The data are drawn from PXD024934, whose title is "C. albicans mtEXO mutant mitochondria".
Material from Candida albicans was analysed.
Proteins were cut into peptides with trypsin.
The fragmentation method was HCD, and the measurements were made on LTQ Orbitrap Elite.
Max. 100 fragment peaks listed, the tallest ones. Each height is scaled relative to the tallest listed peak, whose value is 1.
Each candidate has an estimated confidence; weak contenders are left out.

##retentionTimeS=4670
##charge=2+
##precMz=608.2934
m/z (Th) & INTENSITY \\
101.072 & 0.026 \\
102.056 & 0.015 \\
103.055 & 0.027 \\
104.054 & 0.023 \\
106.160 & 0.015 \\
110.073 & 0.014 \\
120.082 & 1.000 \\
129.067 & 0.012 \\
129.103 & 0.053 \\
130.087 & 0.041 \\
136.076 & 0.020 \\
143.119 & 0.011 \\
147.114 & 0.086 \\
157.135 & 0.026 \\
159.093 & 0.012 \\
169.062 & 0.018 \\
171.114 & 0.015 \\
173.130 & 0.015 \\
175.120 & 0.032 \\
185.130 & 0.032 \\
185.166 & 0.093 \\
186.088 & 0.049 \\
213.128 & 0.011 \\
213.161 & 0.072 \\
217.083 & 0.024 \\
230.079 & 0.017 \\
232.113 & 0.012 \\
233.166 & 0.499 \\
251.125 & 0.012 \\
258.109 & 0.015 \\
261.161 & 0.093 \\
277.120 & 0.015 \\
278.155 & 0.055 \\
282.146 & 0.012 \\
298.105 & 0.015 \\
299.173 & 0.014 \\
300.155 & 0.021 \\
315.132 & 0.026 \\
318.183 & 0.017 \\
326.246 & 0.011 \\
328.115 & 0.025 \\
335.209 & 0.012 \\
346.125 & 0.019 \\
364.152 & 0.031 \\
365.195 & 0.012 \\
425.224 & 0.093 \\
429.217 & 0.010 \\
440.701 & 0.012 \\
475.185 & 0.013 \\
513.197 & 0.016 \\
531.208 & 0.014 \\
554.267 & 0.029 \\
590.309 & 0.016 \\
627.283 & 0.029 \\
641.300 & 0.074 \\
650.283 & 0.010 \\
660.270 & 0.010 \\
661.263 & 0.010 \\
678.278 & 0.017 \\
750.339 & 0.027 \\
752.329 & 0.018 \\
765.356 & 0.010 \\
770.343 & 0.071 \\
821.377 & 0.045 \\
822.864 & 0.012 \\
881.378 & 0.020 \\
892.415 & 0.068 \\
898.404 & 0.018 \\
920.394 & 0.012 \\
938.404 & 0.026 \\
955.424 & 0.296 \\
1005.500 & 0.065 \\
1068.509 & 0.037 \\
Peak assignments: {"y1 +K": 147.11, "y2 +M": 278.16, "y3 +F": 425.22, "y4 +E": 554.27, "y5 +S": 641.30, "y6 +E": 770.34, "y7 +Q": 898.40, "y8 +G": 955.42, "y9 +L": 1068.51, "b2 +FL": 261.16, "b3 +G": 318.18, "y1-18": 129.10, "y1-17": 130.09, "y6-18": 752.33, "y7-17": 881.38, "y7-18(2+)": 440.70, "y8-17": 938.40, "b4-17": 429.22, "a2": 233.17, "internal LG-28": 143.12, "internal LG": 171.11, "internal GQ": 186.09, "internal ES": 217.08, "internal QE": 258.11, "internal EF": 277.12, "internal LGQ": 299.17, "internal GQE": 315.13, "internal ESE-18": 328.12, "internal ESE": 346.13, "internal SEF": 364.15, "imm Q": 101.07, "imm E": 102.06, "imm M": 104.05, "imm F": 120.08}
Top hit: FLGQESEFMK - 99%
Mods: none | Theoretical neutral mass: 1214.5642 Da | Precursor mass error: +6.6 ppm | Share of listed intensity explained: 76% | Backbone bonds with an ion: 9 of 9 | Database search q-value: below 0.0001 | Protein match: Mitochondrial 54S ribosomal protein YmL3 (MRPL3, Q5A798) | Species: Candida albicans | Neutral mass: 1214.572 Da | Residues the ladder does not order: none